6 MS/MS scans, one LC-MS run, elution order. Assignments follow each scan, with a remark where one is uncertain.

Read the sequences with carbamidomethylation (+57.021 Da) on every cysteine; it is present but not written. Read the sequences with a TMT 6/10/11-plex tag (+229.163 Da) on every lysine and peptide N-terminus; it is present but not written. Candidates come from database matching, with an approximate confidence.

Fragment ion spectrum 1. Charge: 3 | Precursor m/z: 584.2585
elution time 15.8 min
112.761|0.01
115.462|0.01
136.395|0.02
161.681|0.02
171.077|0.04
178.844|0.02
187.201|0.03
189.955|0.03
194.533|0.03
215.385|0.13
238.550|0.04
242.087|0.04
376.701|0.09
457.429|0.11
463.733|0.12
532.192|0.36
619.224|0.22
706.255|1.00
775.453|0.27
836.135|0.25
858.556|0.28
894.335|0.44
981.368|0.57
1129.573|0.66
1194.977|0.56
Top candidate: HNSTTSSTSSGGY[Phospho]R
Confidence in the match: 90%
Intensity explained: 52%; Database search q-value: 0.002
Peaks accounted for: {"532.192": "y4", "619.224": "y5", "706.255": "y6", "894.335": "y8", "981.368": "y9", "376.701": "b5-H2O^2", "463.733": "b7-H2O^2"}

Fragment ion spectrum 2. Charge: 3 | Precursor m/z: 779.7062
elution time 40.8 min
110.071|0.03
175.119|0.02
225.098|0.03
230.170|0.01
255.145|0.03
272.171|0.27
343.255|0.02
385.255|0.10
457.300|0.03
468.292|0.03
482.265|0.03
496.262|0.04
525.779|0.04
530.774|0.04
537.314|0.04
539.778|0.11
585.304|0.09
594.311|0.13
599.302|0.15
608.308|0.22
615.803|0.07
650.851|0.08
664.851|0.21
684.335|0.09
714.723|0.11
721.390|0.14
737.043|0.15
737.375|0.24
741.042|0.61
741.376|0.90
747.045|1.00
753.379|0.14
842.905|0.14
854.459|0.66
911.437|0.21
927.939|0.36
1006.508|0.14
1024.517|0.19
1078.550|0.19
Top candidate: LNGPQDHSHLLY[Phospho]ST[Phospho]IPR
Confidence in the match: 80%
Other possibilities: LNGPQDHSHLLYS[Phospho]T[Phospho]IPR [10%]; LNGPQDHSHLLY[Phospho]S[Phospho]TIPR [10%]
These differ only in where the modification sits.
Peaks accounted for (top candidate): {"175.119": "y1", "272.171": "y2", "385.255": "y3", "343.255": "b1", "457.300": "b2", "854.459": "b6", "496.262": "b7^2", "1078.550": "b8", "539.778": "b8^2", "608.308": "b9^2", "664.851": "b10^2", "721.390": "b11^2", "842.905": "b12^2", "255.145": "y2-NH3", "468.292": "y4-H3PO4", "911.437": "y7-H3PO4", "1024.517": "y8-H3PO4", "530.774": "b8-H2O^2", "599.302": "b9-H2O^2", "927.939": "b14-H3PO4^2", "747.045": "precursor-H3PO4^3", "225.098": "int. HS", "110.071": "imm. H", "230.170": "intact tag"}

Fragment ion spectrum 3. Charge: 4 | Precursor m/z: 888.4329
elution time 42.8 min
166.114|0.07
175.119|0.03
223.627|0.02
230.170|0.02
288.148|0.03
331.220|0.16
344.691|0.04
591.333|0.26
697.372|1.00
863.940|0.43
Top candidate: SQSEYKPDTPQSGLEY[Phospho]SGIQELEDRR
Confidence in the match: 55%
Other possibilities: SQSEYKPDT[Phospho]PQSGLEYSGIQELEDRR [20%]; SQSEYKPDTPQSGLEYS[Phospho]GIQELEDRR [5%]; SQSEYKPDTPQS[Phospho]GLEYSGIQELEDRR [5%]; something unlisted [15%]
These differ only in where the modification sits.
Peaks accounted for (top candidate): {"175.119": "y1", "331.220": "y2", "166.114": "y2^2", "223.627": "y3^2", "288.148": "y4^2", "344.691": "y5^2", "591.333": "b6^2", "697.372": "b8^2", "863.940": "precursor-H3PO4^4", "230.170": "intact tag"}

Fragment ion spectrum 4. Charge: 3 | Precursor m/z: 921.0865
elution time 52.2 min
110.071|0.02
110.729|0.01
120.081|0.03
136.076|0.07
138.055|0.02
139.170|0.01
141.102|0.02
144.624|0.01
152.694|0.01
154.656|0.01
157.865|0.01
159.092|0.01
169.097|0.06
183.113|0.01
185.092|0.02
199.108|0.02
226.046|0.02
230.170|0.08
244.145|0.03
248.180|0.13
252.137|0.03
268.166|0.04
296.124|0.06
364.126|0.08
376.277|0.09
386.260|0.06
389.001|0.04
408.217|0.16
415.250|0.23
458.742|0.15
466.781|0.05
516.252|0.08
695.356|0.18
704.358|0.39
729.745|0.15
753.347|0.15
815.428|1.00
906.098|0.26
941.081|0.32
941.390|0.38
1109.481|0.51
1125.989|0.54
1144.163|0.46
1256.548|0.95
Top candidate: ESM[Oxidation]CSTPAFPVS[Phospho]PETPY[Phospho]VK
Confidence in the match: 60%
Other possibilities: ESM[Oxidation]CSTPAFPVSPET[Phospho]PY[Phospho]VK [30%]
These differ only in where the modification sits.
Peaks accounted for (top candidate): {"376.277": "y1", "815.428": "y4", "408.217": "y4^2", "458.742": "y5^2", "753.347": "y10^2", "941.390": "b6", "1109.481": "b8", "1256.548": "b9", "704.358": "y10-H3PO4^2", "141.102": "int. PA-CO", "169.097": "int. PA", "199.108": "int. TP", "364.126": "int. PVS[Phospho]", "120.081": "imm. F", "136.076": "imm. Y", "230.170": "intact tag"}

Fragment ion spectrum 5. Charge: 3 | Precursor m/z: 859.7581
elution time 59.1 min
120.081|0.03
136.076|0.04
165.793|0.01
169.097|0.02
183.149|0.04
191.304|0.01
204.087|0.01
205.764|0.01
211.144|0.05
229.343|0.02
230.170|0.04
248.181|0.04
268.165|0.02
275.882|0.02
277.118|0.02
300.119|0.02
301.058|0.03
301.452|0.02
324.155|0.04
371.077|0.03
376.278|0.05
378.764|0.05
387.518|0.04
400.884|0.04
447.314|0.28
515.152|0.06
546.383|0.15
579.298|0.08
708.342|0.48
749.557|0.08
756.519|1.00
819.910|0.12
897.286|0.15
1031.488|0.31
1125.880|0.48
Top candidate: FSDEPPEVY[Phospho]GDFEPLVAK
Confidence in the match: 90%
Intensity explained: 71%; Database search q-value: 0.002
Peaks accounted for: {"376.278": "y1", "447.314": "y2", "546.383": "y3", "756.519": "y5", "378.764": "y5^2", "579.298": "b3", "708.342": "b4", "1031.488": "b7", "183.149": "int. PL-CO", "211.144": "int. PL", "277.118": "int. FE", "301.058": "int. Y[Phospho]G", "324.155": "int. EPP", "515.152": "int. VY[Phospho]GD", "120.081": "imm. F", "136.076": "imm. Y", "230.170": "intact tag"}

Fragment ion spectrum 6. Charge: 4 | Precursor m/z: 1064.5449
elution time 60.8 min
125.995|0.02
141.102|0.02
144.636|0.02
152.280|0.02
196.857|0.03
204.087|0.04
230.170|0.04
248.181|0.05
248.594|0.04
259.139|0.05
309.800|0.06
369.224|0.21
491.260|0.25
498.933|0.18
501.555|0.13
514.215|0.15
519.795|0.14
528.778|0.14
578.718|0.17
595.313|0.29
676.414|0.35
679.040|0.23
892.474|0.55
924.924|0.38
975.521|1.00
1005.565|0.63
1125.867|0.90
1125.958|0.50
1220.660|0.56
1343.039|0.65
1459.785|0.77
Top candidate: AFM[Oxidation]PSILQNETY[Phospho]GALLSGSPPPAQPAAPSTTSAPPLPPR
Confidence in the match: 60%
Other possibilities: something unlisted [40%]
Peaks accounted for: {"369.224": "y3", "676.414": "y6", "1220.660": "y12", "1459.785": "y15", "975.521": "y20^2", "595.313": "b3", "892.474": "b6", "1005.565": "b7", "491.260": "int. PPPAQ", "230.170": "intact tag"}

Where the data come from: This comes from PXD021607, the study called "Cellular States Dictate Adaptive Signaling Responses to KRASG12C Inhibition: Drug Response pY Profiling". The specimen is from Homo sapiens. Digestion protease: trypsin. MS instrument: Q Exactive.